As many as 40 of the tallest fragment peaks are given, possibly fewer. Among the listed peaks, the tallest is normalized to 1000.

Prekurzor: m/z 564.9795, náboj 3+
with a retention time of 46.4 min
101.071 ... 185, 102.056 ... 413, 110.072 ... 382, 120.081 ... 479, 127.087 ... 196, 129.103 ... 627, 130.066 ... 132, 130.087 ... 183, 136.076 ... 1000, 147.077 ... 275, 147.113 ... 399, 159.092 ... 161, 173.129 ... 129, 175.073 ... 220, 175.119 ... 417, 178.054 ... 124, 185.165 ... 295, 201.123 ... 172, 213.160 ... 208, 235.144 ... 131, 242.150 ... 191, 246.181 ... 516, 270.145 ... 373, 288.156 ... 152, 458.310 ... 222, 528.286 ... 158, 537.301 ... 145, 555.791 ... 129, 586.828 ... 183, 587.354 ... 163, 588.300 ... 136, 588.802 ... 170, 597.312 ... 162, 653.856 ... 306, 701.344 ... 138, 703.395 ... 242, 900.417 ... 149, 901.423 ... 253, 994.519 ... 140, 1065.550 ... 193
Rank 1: SSIVLQADNKYIDVK
Assignment confidence: confident, 99%
Mods: none
Chemical formula: C75H125N19O25
Calculated monoisotopic mass: 1691.9094 Da
Mass error: +4.3 ppm
Explained intensity: 61%
Backbone bonds with an ion: 8 of 14
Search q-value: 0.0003
Order taken from the database: D8-D13
Peaks accounted for:
- 101.071: imm. Q
- 129.103: y(1)-H2O
- 130.087: y(1)-NH3
- 136.076: imm. Y
- 147.077: a(2)
- 147.113: y(1)
- 173.129: int. SI-CO
- 175.073: b(2)
- 185.165: int. IV-CO
- 201.123: int. SI
- 213.160: int. IV
- 242.150: int. LQ
- 246.181: y(2)
- 270.145: b(3)-H2O
- 288.156: b(3)
- 588.300: y(10)-H2O 2+
- 588.802: y(10)-NH3 2+
- 597.312: y(10) 2+
- 653.856: y(11) 2+
- 703.395: y(12) 2+
- 994.519: y(8)
- 1065.550: y(9)

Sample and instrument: Species of origin: Cohnella sp. The sample: strain: 56 VKM B-36720; genome: JAZDQE000000000; material: culture supernatant (secretome); extract: in-gel tryptic digest. The peptides come from proteins digested with trypsin. Recorded with HCD fragmentation (instrument: Q Exactive HF).